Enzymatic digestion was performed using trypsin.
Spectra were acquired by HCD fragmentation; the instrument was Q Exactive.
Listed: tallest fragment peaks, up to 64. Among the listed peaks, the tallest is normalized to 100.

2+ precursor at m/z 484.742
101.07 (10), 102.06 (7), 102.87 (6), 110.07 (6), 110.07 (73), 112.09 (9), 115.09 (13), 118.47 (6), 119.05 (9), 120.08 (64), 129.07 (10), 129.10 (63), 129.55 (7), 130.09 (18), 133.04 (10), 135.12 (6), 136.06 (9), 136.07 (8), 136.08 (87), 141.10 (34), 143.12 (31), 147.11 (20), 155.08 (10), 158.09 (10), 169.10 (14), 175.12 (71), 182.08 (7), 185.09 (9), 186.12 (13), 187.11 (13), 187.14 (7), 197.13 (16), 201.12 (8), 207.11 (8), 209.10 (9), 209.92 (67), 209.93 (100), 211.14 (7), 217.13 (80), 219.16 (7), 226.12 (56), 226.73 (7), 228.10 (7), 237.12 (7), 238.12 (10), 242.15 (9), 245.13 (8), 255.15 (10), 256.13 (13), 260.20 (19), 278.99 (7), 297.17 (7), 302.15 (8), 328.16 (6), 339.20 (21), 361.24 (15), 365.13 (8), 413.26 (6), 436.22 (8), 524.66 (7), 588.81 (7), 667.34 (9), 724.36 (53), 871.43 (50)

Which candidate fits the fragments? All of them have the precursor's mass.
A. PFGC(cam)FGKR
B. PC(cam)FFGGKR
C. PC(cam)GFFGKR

A, sequence PFGC(cam)FGKR. Ion matches (b and y): 7 for A, 3 for B and 3 for C.

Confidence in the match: 0.85
Fragment matches:
217.13: a2
175.12: y1
120.08: Imm-F
724.36: y6
871.43: y7
133.04: Imm-C(cam)
158.09: y1-NH3
667.34: y5
112.09: Imm-R-NH3
436.22: y7²⁺
245.13: b2
302.15: b3
365.13: int. FGC(cam)